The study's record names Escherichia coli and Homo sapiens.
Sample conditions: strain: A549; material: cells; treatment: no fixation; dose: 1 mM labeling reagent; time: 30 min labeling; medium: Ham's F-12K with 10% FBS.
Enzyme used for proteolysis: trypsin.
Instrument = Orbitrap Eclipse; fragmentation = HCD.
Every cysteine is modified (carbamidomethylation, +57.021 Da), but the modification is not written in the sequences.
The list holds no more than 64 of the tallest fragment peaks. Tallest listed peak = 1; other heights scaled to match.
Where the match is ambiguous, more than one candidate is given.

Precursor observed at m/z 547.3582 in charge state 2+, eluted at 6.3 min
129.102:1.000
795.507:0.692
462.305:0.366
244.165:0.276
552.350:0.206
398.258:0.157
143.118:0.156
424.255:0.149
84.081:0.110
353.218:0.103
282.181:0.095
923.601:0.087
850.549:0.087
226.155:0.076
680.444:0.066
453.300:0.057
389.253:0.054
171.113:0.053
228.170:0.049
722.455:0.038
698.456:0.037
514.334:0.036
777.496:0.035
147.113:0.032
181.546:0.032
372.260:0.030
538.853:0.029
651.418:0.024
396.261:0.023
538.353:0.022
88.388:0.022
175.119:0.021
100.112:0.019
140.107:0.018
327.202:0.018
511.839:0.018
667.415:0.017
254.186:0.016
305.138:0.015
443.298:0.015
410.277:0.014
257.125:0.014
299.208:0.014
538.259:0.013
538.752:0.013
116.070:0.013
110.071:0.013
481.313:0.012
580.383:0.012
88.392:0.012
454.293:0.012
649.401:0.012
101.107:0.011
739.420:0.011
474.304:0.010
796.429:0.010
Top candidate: AVKPK(+56.03)AAKPK (fairly high, 90%)
Modified residues: propionylation on K5; Chemical formula: C51H92N14O12; Calculated monoisotopic mass: 1092.7019 Da; Precursor error: -0.1 ppm; Bond coverage: 9 of 9; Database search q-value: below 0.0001; Observed mass: 1092.702 Da; Order not fixed by the main ion series: none
Peaks accounted for: y1 = 147.113; y2 = 244.165; y3 = 372.260; y4 = 443.298; y5 = 514.334; y6 = 698.456; y7 = 795.507; y7 2+ = 398.258; y8 = 923.601; y8 2+ = 462.305; y9 2+ = 511.839; b2 = 171.113; b3 = 299.208; b4 = 396.261; b5 = 580.383; b6 = 651.418; b7 = 722.455; b8 = 850.549; b9 2+ = 474.304; y1-H2O = 129.102; y2-H2O = 226.155; b3-NH3 = 282.181; b7-NH3 2+ = 353.218; a2 = 143.118; parent-H2O 2+ = 538.353; VK internal = 228.170; K(+56.03)AA internal = 327.202; KPK(+56.03) internal = 410.277; PK(+56.03)AA internal = 424.255; KPK(+56.03)A internal = 481.313; PK(+56.03)AAK internal = 552.350; PK(+56.03)AAKP internal = 649.401; immonium K-NH3 = 84.081; immonium K = 101.107; parent-H2O 2+ M+1 = 538.853